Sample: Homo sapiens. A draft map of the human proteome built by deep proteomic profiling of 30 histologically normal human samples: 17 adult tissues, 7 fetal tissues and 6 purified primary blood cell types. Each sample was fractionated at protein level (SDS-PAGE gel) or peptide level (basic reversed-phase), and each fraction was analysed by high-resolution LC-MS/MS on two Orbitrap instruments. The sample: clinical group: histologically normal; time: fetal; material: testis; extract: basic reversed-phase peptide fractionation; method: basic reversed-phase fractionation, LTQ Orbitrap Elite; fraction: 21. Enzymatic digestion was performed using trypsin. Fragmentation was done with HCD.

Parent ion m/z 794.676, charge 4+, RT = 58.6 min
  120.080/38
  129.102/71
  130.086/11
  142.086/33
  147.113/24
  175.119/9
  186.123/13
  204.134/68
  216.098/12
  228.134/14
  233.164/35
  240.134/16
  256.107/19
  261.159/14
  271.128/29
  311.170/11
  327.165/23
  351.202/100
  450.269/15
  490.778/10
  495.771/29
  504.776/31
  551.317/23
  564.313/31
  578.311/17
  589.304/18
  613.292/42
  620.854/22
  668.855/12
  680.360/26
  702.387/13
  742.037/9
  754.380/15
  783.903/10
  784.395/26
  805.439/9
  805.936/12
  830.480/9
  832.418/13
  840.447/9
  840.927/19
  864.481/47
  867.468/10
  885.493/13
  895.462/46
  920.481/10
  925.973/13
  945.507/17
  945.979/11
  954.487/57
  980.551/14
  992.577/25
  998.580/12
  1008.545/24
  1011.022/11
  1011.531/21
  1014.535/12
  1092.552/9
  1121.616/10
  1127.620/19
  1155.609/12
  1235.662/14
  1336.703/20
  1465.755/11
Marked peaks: y1 +K 147.113, y2 +G 204.134, y3 +F 351.202, y4 +V 450.269, y5 +T 551.317, y6 +E 680.360, y8 +AL 864.481, y9 +K 992.577, y10 +E 1121.616, y11 +N 1235.662, y12 +T 1336.703, y12(2+) 668.855, y13 +E 1465.755, y14(2+) +T 783.903, y15(2+) +N 840.927, y17(2+) +GL 925.973, y18(2+) +G 954.487, y19(2+) +I 1011.022, y26(3+) 945.507, b1 +(+42.01)-V 142.086, b2 +E 271.128, b5 +ADR 613.292, b8 +PGK 895.462, b9 +L 1008.545, b9(2+) 504.776, b10 +F 1155.609, b10(2+) 578.311, b15(2+) 805.439, b17(2+) +TE 920.481, b20(2+) +TNE 1092.552, y1-18 129.102, y1-17 130.086, y2-18 186.123, y15-17(2+) 832.418, y18-17(2+) 945.979, b9-18(2+) 495.771, a8 867.468, a9 980.551, a10 1127.620, int(NT) 216.098, int(LN) 228.134, int(LF-28) 233.164, int(LF) 261.159, imm F 120.080, b15(2+) 13C 805.936, y19(2+) 13C 1011.531
Candidate sequences:
  (+42.01)-VEADRPGKLFIGGLNTETNEKALETVFGK, 0.99
Mods: acetylation on the N-terminus
Elemental formula: C141H227N37O46
Theoretical neutral mass: 3174.6561 Da
Matched intensity: 80%
Protein match: RNA binding motif protein, X-linked-like-1 (RBMXL1, Q96E39)
Species: Homo sapiens
Order not fixed by the main ion series: D4-R5, P6-K8, G13-L14, A22-L23